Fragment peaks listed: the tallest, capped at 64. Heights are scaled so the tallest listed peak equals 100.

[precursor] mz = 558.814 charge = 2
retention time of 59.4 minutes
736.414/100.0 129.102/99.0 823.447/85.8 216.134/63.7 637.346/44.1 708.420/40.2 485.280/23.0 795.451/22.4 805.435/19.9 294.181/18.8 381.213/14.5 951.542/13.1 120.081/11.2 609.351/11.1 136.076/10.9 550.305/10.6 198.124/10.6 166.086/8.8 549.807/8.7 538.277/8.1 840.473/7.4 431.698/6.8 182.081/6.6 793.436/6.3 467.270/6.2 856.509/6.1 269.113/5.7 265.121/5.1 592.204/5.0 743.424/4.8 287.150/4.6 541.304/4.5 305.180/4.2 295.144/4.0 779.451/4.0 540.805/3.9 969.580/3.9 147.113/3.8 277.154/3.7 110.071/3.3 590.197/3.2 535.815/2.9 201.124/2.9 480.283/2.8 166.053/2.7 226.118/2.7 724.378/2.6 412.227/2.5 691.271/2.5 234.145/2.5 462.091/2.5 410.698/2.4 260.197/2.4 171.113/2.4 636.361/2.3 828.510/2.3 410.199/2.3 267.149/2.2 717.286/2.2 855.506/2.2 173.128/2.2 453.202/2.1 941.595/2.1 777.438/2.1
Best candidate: FRSFVVSKF
ID confidence: high
Alternative assignments: none
Mods: none
Formula: C55H81N13O12
Calculated mass: 1115.6128 Da
Matched intensity: 68%
Cleavages seen: 6 of 8
Protein match: Protein SON (SON, P18583)
Protein's organism: Homo sapiens
Precursor neutral mass: 1115.613 Da
Assigned peaks: 166.086 [y1], 294.181 [y2], 381.213 [y3], 480.283 [y4], 485.280 [y8^2], 538.277 [b4], 637.346 [b5], 736.414 [b6], 823.447 [b7], 412.227 [b7^2], 951.542 [b8], 277.154 [y2-NH3], 287.150 [b2-NH3], 805.435 [b7-H2O], 467.270 [b8-H2O^2], 609.351 [a5], 708.420 [a6], 795.451 [a7], 549.807 [precursor-H2O^2], 550.305 [precursor-NH3^2], 198.124 [int. SK-H2O], 216.134 [int. SK], 120.081 [Imm-F]

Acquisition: Taxonomy: Homo sapiens. Recorded for this sample: extract: HLA-I bound peptides (immunoprecipitation). Digestion: none; peptides measured without protease treatment. Measured on Orbitrap Fusion Lumos (HCD).